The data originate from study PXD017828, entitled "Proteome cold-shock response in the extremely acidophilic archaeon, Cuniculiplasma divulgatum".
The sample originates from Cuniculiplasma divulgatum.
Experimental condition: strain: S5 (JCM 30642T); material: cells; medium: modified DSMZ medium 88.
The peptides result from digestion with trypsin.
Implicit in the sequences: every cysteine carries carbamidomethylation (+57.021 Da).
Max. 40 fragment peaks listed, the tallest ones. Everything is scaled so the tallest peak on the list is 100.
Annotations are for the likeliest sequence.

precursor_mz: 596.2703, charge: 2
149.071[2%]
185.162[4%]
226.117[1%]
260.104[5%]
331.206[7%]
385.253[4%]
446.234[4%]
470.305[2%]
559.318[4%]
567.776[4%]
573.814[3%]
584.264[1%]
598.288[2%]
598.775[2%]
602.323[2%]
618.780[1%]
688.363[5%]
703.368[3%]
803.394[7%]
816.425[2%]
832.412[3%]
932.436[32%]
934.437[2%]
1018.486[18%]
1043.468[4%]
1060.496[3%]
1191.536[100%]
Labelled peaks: [(331.206, "y3 +GVR"), (446.234, "y4 +D"), (559.318, "y5 +I"), (688.363, "y6 +E"), (803.394, "y7 +D"), (932.436, "y8 +E"), (1060.496, "y9 +Q"), (260.104, "b2 +MQ"), (1043.468, "y9-NH3"), (1191.536, "prec")]
Proposed peptides:
1. MQEDEIDGVR (confidence 99%)
Chemical formula: C47H78N14O20S
Backbone bonds with an ion: 7 of 9
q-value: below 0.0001
Organism: Cuniculiplasma divulgatum
Neutral mass: 1190.526 Da
Order not shown by the fragments: G8-R10